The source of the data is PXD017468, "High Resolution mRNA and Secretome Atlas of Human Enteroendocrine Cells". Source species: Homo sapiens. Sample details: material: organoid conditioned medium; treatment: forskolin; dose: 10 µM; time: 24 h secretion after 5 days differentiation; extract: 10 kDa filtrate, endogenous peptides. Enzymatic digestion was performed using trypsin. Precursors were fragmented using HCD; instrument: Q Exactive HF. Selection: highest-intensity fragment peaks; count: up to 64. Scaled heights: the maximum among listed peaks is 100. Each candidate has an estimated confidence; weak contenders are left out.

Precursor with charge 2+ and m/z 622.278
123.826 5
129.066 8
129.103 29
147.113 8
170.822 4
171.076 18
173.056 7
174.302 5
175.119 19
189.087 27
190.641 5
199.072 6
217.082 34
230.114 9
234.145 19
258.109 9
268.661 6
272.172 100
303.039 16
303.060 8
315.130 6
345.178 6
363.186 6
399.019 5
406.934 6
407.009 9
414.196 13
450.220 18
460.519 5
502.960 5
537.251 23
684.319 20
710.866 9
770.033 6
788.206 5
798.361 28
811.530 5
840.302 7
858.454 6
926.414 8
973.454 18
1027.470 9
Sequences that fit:
#1 TDTQNFSSESK - firm
PTMs: none
Calculated mass: 1242.5364 Da
Explained intensity: 43%
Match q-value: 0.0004
Protein's organism: Homo sapiens
Precursor neutral mass: 1242.541 Da
Residues the ladder does not order: T1-D2
Annotated peaks:
  217.082 b(2)
  129.103 y(1)-H2O
  798.361 y(7)
  189.087 a(2)
  537.251 y(5)
  684.319 y(6)
  234.145 y(2)
  450.220 y(4)
  1027.470 y(9)
  147.113 y(1)
  926.414 y(8)
  363.186 y(3)
  199.072 b(2)-H2O
  345.178 y(3)-H2O